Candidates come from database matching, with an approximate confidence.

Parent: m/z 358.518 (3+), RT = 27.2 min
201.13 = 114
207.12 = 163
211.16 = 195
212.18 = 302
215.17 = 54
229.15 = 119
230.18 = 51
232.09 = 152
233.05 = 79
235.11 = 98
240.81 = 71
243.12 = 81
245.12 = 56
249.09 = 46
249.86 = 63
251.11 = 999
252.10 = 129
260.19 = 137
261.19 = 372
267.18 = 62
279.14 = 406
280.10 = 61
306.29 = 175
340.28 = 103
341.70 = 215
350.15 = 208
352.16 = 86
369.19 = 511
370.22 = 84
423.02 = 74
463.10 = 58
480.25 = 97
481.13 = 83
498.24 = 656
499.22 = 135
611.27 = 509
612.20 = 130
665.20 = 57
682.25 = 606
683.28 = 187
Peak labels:
232.09,y2 +GR
369.19,y3 +H
498.24,y4 +E
249.86,y4++
611.27,y5 +I
306.29,y5++
682.25,y6 +A
341.70,y6++
229.15,b2 +ID
463.10,b4 +YA
215.17,y2-NH3
352.16,y3-NH3
211.16,b2-H2O
201.13,a2
370.22,y3 13C
499.22,y4 13C
612.20,y5 13C
683.28,y6 13C
Best hit: IDYAIEHGR (secure)
Modifications: none; Chemical formula: C47H72N14O15; Calculated mass: 1072.5302 Da; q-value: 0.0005; Protein: Isocitrate dehydrogenase [NADP] (icd, P39126); Protein's organism: Bacillus subtilis; Cleavage: one end was not made by the enzyme; Order not shown by the fragments: I1-D2, G8-R9

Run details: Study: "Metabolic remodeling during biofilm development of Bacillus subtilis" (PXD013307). Taxonomy: Bacillus subtilis subsp. subtilis NCIB 3610 = ATCC 6051 = DSM 10. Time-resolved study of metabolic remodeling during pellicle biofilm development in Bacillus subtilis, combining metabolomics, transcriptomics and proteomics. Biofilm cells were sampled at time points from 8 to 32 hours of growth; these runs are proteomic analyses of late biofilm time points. The sample: strain: NCIB 3610; material: pellicle biofilm cells; time: 32 h. Digestion was done with trypsin. Fragmentation technique: HCD. Low-resolution MS/MS; allow 0.5 m/z on fragment masses.